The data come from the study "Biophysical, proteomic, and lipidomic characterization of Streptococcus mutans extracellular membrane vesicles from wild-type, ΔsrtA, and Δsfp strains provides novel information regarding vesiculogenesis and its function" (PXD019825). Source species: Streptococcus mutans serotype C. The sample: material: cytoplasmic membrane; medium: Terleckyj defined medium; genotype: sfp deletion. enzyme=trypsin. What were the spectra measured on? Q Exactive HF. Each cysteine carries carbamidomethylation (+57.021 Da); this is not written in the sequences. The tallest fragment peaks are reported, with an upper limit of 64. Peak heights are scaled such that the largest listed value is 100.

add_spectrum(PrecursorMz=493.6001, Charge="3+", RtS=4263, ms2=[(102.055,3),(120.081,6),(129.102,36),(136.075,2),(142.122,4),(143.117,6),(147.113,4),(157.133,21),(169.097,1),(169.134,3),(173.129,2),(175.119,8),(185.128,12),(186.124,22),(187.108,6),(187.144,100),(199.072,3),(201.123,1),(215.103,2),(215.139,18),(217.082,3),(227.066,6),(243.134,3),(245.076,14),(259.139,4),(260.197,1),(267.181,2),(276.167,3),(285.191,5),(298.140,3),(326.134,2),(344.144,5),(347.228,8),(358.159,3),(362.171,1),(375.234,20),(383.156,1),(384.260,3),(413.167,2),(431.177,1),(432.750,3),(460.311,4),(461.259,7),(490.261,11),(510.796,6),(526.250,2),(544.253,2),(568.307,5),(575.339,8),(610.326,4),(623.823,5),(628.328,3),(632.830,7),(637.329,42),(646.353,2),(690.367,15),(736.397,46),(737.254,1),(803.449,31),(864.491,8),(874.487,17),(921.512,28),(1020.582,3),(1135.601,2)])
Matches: {"TLEDVGKVFDVTR": 0.99}
Molecular formula: C65H107N17O22
Mass error: +0.5 ppm
Explained intensity: 68%
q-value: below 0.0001
Source protein: RNA polymerase sigma factor SigA (sigA, O33662)
Position in protein: 330-342
Protein's organism: Streptococcus mutans
Measured neutral mass: 1477.778 Da
Marked peaks: 175.119 y1 +R, 276.167 y2 +T, 375.234 y3 +V, 490.261 y4 +D, 637.329 y5 +F, 736.397 y6 +V, 864.491 y7 +K, 432.750 y7++, 921.512 y8 +G, 461.259 y8++, 1020.582 y9 +V, 510.796 y9++, 1135.601 y10 +D, 568.307 y10++, 632.830 y11++ +E, 215.139 b2 +TL, 259.139 y2-NH3, 623.823 y11-H2O++, 187.144 a2, 173.129 int(VT-CO), 186.124 int(GK), 187.108 int(DV-CO), 201.123 int(VT), 215.103 int(DV), 217.082 int(ED-CO), 227.066 int(ED-H2O), 243.134 int(LE), 245.076 int(ED), 285.191 int(VGK), 326.134 int(EDV-H2O), 344.144 int(EDV), 358.159 int(LED), 362.171 int(VFD), 384.260 int(VGKV), 102.055 imm. E, 120.081 imm. F
Probable second peptide in the scan: LALDDISLK/2 at m/z 494.29, with 147.113 y1, 185.128 b2, 260.197 y2, 347.228 y3, 460.311 y4, 575.339 y5, 690.367 y6, 803.449 y7, 874.487 y8